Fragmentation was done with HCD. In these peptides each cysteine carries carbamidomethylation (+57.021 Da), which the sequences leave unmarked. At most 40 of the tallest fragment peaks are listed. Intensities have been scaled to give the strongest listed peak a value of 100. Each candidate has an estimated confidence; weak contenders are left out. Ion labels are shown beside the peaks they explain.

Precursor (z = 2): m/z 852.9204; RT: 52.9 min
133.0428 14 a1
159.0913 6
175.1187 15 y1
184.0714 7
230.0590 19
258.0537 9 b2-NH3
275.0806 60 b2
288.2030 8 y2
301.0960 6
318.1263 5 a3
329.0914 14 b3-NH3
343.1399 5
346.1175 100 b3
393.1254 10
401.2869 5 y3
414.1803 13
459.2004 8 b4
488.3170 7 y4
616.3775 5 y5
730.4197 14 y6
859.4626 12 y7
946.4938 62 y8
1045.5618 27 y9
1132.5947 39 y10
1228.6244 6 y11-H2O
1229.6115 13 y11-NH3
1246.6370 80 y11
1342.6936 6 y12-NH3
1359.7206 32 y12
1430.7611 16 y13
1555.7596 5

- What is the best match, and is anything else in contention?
  CNALNSVSENQSLLR (confident)

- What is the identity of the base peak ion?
  The peak at m/z 346.1175 belongs to b3, i.e. the first 3 residues (CNA), charge 1+.

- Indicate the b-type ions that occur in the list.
  b2, b3 and b4.

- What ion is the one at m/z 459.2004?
  The m/z 459.2004 peak is b4, meaning the first 4 residues (CNAL), charge 1+.

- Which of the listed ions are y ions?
  y1, y2, y3, y4, y5, y6, y7, y8, y9, y10, y11, y12 and y13.